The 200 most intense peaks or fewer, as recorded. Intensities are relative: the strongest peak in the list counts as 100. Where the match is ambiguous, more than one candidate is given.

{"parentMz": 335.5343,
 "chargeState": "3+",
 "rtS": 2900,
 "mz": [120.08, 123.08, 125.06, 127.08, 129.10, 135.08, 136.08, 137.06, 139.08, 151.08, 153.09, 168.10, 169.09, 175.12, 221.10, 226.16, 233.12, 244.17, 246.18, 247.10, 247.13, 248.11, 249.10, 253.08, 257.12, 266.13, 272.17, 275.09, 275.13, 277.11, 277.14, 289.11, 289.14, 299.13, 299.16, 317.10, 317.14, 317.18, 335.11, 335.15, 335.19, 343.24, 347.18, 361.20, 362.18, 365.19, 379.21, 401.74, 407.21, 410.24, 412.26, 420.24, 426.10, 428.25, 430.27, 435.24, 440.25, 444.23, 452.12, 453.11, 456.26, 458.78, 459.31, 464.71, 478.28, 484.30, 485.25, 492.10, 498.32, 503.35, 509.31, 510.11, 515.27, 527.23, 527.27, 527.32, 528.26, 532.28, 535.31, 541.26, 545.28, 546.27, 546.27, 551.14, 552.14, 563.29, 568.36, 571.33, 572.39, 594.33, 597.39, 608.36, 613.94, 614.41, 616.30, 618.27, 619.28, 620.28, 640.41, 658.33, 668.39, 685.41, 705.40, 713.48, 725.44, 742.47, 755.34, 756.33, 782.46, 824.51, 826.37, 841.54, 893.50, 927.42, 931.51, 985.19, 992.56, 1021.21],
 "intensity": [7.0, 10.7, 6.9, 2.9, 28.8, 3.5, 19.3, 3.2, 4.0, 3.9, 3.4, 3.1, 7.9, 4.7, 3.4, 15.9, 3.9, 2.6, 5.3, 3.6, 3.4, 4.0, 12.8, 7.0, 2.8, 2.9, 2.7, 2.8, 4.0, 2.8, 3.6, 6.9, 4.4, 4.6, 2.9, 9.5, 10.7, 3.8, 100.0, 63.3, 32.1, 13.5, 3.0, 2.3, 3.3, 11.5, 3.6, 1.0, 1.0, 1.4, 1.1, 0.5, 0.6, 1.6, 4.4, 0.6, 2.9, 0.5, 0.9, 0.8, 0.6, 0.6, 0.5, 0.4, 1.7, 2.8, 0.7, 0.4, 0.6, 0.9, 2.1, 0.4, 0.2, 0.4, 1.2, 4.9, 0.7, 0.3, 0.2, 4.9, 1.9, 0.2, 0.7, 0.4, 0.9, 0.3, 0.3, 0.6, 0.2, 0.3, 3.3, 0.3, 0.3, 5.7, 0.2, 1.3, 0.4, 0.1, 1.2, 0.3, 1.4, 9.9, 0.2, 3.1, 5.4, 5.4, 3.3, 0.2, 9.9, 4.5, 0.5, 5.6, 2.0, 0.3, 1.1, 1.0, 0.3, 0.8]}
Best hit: VQHIPSPKV
Match probability: 90%
PTMs: none
Molecular formula: C46H77N13O12
Calculated monoisotopic mass: 1003.5815 Da
Mass error: -0.4 ppm
Cleavages seen: 5 of 8
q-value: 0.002
Measured neutral mass: 1003.581 Da
Order not fixed by the main ion series: V1-H3, K8-V9
Peak annotations:
- y2, 246.18
- y3, 343.24
- y4, 430.27
- y5, 527.32
- y6, 640.41
- b3, 365.19
- b4, 478.28
- y4-H2O, 412.26
- y5-H2O, 509.31
- b3-H2O, 347.18

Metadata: Sample: Homo sapiens. Recorded for this sample: material: lung tumor tissue; clinical group: non-small cell lung carcinoma; extract: MHC class I immunoprecipitation (W6/32), eluted peptides. Undigested sample; no protease applied. The mass spectrometer used for acquisition was orbitrap.